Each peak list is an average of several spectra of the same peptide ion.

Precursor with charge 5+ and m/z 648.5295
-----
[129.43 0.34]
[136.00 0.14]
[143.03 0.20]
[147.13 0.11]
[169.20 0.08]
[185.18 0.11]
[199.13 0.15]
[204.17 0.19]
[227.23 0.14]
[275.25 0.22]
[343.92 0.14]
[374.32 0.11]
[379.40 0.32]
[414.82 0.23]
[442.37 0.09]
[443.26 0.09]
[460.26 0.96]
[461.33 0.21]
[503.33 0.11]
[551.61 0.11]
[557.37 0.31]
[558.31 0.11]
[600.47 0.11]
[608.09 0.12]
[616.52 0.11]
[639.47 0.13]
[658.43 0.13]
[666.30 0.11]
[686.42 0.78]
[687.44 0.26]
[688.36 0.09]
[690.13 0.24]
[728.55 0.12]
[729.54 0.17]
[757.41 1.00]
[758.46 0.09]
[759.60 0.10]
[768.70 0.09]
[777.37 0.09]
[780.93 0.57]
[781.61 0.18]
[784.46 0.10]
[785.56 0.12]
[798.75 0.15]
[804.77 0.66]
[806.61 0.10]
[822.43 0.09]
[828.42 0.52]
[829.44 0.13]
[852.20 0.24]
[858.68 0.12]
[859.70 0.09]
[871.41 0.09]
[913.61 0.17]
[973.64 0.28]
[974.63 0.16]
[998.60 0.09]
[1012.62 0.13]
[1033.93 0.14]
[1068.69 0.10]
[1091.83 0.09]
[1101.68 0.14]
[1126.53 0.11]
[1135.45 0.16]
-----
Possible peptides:
* RSTDPEAAAASDAPRPSSQELKDEILEVAGK [confident]
PTMs: none
Elemental formula: C135H224N40O52
Bond coverage: 20 of 30
Residues whose order the peaks leave open: R1-D4, D12-A13, P14-E20
Peak assignments: y1 (147.13), y2 (204.17), y3 (275.25), y4 (374.32), y5 (503.33), y6 (616.52), y7 (729.54), y8 (858.68), y9 (973.64), y10 (1101.68), y10++ (551.61), y11++ (608.09), y18++ (998.60), y20++ (1091.83), y21++ (1135.45), y22+++ (780.93), y23+++ (804.77), b4 (460.26), b5 (557.37), b6 (686.42), b6++ (343.92), b7 (757.41), b7++ (379.40), b8 (828.42), b8++ (414.82), b2-NH3 (227.23), b4-NH3 (443.26), a6 (658.43), b4 iso1 (461.33), b5 iso1 (558.31), b6 iso1 (687.44), b7 iso1 (758.46), b8 iso1 (829.44), y9 iso1 (974.63)

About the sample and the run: The sample was obtained from Zea mays. How were the ions fragmented? By HCD. Fragment m/z values are accurate only to about 0.5.